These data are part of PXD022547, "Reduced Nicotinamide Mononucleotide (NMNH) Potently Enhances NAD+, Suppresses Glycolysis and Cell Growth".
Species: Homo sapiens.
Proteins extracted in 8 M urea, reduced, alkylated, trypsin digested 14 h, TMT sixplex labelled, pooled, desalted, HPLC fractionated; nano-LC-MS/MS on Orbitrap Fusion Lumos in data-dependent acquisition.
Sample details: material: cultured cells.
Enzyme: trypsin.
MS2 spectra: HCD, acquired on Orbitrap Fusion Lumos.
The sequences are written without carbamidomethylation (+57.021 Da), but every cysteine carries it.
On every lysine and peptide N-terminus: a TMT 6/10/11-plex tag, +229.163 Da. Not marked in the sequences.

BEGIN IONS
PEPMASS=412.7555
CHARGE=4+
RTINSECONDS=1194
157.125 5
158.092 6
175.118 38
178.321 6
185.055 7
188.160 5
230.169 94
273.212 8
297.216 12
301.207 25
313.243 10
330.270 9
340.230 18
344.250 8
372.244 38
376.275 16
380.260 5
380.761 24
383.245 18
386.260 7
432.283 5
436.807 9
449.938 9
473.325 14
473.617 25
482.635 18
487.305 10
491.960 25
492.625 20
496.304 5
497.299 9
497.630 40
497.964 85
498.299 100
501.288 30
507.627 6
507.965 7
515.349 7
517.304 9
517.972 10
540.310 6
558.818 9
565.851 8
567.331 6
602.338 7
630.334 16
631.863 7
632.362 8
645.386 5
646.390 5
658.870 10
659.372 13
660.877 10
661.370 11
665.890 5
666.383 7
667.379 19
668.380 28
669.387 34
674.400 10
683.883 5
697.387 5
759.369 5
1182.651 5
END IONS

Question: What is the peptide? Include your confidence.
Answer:
1. AAEEEKKR | 99%

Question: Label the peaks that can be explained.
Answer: 158.092 = y1-NH3; 175.118 = y1; 230.169 = cleaved tag; 273.212 = a1; 297.216 = y3+++; 301.207 = b1; 340.230 = y4+++; 344.250 = a2; 372.244 = b2; 383.245 = y5+++; 436.807 = y3-NH3++; 449.938 = y7+++; 491.960 = b7+++; 501.288 = b3; 515.349 = y2-NH3; 558.818 = b6++; 565.851 = y5-NH3++; 602.338 = a4; 630.334 = b4; 665.890 = y7-NH3++; 674.400 = y7++; 759.369 = b5

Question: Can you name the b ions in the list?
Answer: b1, b2, b3, b4, b5, b6 and b7.

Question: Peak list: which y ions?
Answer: y1, y3, y4, y5 and y7.

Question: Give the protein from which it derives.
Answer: Switch-associated protein 70 (SWAP70, Q9UH65), residues 369 to 376.